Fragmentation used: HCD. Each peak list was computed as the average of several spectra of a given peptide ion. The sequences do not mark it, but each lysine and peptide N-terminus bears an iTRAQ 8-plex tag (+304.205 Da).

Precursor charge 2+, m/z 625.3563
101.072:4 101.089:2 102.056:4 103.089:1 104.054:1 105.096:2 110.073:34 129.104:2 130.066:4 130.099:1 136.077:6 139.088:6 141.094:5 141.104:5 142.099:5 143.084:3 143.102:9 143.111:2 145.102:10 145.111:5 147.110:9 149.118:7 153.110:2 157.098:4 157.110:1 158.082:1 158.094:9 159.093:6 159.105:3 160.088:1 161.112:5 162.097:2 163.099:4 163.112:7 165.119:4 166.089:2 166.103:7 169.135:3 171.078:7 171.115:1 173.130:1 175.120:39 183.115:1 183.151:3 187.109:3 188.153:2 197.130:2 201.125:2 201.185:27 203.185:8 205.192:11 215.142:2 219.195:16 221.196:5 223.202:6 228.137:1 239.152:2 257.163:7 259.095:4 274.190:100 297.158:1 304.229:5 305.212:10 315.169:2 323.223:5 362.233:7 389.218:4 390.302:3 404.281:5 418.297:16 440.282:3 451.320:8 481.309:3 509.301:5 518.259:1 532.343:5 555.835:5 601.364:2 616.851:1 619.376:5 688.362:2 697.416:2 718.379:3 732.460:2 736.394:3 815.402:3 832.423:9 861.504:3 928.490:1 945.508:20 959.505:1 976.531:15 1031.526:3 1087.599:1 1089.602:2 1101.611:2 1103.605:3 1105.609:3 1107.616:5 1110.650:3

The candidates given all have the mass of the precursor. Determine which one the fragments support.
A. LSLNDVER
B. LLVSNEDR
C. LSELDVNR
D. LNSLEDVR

Candidate D.

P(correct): 0.99
Assigned peaks: 274.19 -> y2+, 175.12 -> y1+, 418.30 -> b1+, 976.53 -> b6+, 305.21 -> tag ion, 832.42 -> y7+, 158.09 -> y1-NH3+, 257.16 -> y2-NH3+, 532.34 -> b2+, 619.38 -> b3+, 389.22 -> y3+, 102.06 -> Imm-E, 718.38 -> y6+, 815.40 -> y7-NH3+, 390.30 -> a1+, 861.50 -> b5+, 732.46 -> b4+, 315.17 -> int NSL, 601.36 -> b3-H2O+, 297.16 -> int NSL-H2O, 518.26 -> y4+, 959.51 -> b6-NH3+, 157.11 -> y1-H2O+, 616.85 -> prec-NH3++